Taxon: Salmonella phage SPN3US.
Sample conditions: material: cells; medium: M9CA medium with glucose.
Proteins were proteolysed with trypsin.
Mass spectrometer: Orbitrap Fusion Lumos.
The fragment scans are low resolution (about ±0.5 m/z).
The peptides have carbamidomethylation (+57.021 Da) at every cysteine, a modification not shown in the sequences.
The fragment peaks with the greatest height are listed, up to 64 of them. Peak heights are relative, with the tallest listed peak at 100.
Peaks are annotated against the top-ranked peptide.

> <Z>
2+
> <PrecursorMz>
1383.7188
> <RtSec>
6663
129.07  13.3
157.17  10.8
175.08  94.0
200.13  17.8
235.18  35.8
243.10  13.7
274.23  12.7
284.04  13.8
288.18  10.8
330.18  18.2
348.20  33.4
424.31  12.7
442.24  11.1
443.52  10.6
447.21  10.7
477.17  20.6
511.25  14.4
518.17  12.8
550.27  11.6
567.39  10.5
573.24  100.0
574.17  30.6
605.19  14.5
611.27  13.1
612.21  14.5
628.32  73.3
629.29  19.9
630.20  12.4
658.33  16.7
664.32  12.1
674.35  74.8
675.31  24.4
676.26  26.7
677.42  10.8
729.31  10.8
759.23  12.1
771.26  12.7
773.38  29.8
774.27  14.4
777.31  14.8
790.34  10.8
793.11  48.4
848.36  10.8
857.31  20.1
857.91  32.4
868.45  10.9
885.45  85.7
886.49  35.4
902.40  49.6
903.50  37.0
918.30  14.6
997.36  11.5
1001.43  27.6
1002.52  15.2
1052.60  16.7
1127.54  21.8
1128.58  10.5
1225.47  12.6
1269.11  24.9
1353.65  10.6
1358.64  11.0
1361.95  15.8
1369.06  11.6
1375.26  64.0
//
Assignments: y1 +R = 175.08, y2 +V = 274.23, y6 = 628.32, y8 +TR = 885.45, y10 +IE = 1127.54, y14++ = 793.11, y15++ +E = 857.91, b6 = 664.32, b7 +L = 777.31, y6-NH3 = 611.27, y8-NH3 = 868.45, b4-H2O = 447.21, b5-H2O = 518.17, b7-H2O = 759.23, y6 isotope = 629.29, y8 isotope = 886.49, y10 isotope = 1128.58
Interpretation: TESFAQLFEESLKEIETRPGSIVR (confidence 90%)
Modifications: none | Chemical formula: C122H196N32O41 | Calculated monoisotopic mass: 2765.4236 Da | Bond coverage: 9 of 23 | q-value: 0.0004 | Precursor neutral mass: 2765.423 Da